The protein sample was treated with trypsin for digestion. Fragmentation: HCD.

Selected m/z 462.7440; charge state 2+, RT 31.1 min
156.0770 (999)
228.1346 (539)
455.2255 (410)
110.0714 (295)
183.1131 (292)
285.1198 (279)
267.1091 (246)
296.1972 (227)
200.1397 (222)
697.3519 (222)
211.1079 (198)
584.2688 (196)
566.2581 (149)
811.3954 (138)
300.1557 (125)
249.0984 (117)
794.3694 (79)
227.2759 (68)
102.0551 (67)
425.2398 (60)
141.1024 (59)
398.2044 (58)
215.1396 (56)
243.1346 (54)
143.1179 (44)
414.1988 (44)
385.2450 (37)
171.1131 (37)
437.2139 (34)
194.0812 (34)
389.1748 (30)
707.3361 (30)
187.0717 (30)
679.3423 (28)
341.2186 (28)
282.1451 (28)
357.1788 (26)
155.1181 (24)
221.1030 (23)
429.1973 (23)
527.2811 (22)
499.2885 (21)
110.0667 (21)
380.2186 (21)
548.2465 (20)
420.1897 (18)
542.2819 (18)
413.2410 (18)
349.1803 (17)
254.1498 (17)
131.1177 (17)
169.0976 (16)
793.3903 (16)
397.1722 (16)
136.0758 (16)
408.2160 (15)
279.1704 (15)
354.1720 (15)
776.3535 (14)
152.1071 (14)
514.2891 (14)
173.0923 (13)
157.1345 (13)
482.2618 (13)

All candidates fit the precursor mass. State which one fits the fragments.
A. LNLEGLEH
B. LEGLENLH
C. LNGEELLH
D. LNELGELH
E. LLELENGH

Answer: A (LNLEGLEH).

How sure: very high, 99%
Assignments:
102.0551 → immonium E
110.0714 → immonium H
143.1179 → internal GL-CO
156.0770 → y1
171.1131 → internal GL
187.0717 → internal EG
200.1397 → a2
211.1079 → b2-NH3
215.1396 → internal LE-CO
228.1346 → b2
243.1346 → internal LE
267.1091 → y2-H2O
282.1451 → internal LEG-H2O
285.1198 → y2
300.1557 → internal LEG
341.2186 → b3
349.1803 → y6 2+
357.1788 → internal NLE
398.2044 → y3
413.2410 → internal LEGL
414.1988 → internal NLEG
429.1973 → internal EGLE
437.2139 → y4-H2O
455.2255 → y4
499.2885 → a5
527.2811 → b5
566.2581 → y5-H2O
584.2688 → y5
679.3423 → y6-H2O
697.3519 → y6
793.3903 → y7-H2O
794.3694 → y7-NH3
811.3954 → y7